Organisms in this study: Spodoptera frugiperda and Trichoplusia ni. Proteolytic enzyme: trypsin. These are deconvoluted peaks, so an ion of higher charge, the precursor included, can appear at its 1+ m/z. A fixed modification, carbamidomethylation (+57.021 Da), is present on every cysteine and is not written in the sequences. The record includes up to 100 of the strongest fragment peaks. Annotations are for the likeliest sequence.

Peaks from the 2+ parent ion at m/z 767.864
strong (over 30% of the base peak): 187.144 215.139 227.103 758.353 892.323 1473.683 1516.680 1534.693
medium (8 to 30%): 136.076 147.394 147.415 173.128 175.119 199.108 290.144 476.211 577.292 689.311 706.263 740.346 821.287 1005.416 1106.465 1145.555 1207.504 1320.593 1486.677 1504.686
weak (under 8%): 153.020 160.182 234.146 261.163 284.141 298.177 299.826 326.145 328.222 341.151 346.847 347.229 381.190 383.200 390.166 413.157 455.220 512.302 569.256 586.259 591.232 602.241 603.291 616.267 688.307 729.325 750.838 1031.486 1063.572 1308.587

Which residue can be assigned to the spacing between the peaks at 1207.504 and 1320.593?
It works out to 113.089, which fits leucine or isoleucine (L/I) (residue mass 113.084).

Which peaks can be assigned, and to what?
  175.12 y1
  187.14 a2
  215.14 b2
  290.14 y2
  328.22 b3
  476.21 y4
  512.30 b5-H2O
  591.23 y5
  706.26 y6
  821.29 y7
  892.32 y8
  1005.42 y9
  1106.47 y10
  1207.50 y11
  1320.59 y12

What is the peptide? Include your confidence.
TLLTTLADDN[+0.9840]ADDR
Estimated confidence: confident, 99%
Also possible: none

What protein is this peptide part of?
Protein BCCIP homolog (LOC113494719, A0A7E5VKX2, Trichoplusia ni), residues 134 to 147; number of other genes with the same peptide: 1.

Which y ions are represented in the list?
y1, y2, y4, y5, y6, y7, y8, y9, y10, y11 and y12.

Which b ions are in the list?
b2 and b3.